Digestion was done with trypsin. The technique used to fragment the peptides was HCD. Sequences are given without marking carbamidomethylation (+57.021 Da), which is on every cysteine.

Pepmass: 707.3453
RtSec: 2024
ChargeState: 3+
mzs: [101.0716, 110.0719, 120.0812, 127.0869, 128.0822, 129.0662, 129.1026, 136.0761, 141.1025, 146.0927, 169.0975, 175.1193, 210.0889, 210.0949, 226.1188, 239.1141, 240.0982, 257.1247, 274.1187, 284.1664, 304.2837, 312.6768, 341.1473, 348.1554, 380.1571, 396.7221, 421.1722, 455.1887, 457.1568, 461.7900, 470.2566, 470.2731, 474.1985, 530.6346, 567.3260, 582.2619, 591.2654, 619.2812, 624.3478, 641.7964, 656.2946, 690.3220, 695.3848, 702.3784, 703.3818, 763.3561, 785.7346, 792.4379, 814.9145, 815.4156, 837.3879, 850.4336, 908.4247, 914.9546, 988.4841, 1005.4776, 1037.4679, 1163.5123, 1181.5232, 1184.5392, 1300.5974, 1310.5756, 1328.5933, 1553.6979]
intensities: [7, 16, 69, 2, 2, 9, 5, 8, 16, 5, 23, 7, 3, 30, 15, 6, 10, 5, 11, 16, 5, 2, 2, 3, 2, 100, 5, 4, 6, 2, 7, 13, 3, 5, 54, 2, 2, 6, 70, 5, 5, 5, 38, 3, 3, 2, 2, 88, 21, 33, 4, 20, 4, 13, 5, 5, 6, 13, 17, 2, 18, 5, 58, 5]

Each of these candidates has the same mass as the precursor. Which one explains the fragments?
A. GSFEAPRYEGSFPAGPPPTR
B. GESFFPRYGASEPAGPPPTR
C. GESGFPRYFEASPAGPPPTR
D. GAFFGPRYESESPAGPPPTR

Option A, GSFEAPRYEGSFPAGPPPTR.

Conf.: 99%
Fragment matches: y1 (175.1193); y4 (470.2731); y5 (567.3260); y5^2 (284.1664); y6 (624.3478); y6^2 (312.6768); y7 (695.3848); y8 (792.4379); y8^2 (396.7221); y9^2 (470.2566); y15^2 (814.9145); y16^2 (850.4336); y17^2 (914.9546); y18^2 (988.4841); b4 (421.1722); b8 (908.4247); b9 (1037.4679); b11 (1181.5232); b11^2 (591.2654); b12 (1328.5933); b15 (1553.6979); b3-18 (274.1187); b5-18 (474.1985); b11-18 (1163.5123); b11-18^2 (582.2619); b12-18 (1310.5756); a12 (1300.5974); int(AG-28) (101.0716); int(AG) (129.0662); int(AP-28) (141.1025); int(AP) (169.0975); int(PAG) (226.1188); int(FEA) (348.1554); int(PRYEGS) (690.3220); imm(F) (120.0812); imm(Y) (136.0761); y15^2 M+1 (815.4156)